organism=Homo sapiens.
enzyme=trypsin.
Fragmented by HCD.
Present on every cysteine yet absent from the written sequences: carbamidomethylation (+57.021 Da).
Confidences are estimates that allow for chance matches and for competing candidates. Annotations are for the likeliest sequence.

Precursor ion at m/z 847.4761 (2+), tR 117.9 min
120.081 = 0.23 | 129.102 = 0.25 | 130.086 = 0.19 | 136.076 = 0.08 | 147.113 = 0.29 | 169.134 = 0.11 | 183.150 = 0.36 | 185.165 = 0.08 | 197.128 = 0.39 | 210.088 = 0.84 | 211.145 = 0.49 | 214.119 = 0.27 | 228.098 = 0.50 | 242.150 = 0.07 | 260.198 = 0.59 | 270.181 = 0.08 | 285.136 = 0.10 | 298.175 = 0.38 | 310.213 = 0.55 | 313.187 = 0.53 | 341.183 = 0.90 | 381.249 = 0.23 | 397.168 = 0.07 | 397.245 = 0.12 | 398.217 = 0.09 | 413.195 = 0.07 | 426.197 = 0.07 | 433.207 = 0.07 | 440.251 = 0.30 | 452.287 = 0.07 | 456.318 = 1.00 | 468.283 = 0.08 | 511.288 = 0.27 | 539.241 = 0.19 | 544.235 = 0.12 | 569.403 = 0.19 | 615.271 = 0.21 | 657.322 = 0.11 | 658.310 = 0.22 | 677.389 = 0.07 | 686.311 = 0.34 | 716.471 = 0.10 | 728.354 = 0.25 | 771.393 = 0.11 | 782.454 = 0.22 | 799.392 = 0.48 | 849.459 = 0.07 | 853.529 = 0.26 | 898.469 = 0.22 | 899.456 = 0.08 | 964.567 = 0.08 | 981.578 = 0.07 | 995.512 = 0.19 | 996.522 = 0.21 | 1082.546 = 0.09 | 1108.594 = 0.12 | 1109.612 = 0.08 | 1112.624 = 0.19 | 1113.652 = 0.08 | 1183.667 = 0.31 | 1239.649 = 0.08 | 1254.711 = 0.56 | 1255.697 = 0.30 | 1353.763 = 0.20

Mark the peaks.
120.08 imm. F
129.10 y1-H2O
130.09 y1-NH3
147.11 y1
169.13 internal PV-CO
183.15 internal PL-CO
197.13 internal PV
210.09 b2-H2O
211.15 internal PL
228.10 b2
242.15 internal VAA
260.20 y2
285.14 internal HF
310.21 internal PLV
313.19 a3
341.18 b3
381.25 internal PLVA
397.17 internal MQH
398.22 internal HFL
413.20 internal QHF
440.25 b4
452.29 internal PLVAA
456.32 y4
511.29 b5
544.24 internal MQHF
569.40 y5
677.39 y12++
716.47 y6
782.45 y14++
853.53 y7
964.57 y8-NH3
981.58 y8
1112.62 y9
1183.67 y10
1254.71 y11
1353.76 y12

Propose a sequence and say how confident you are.
[Carbamyl]-SPLVAAMQHFLPVLK
Estimated probability: 99%

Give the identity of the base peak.
The signal at m/z 456.318 corresponds to y4, namely the last 4 residues (PVLK), charge 1+.

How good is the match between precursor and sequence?
Computed m/z 847.4765, giving -0.5 ppm error.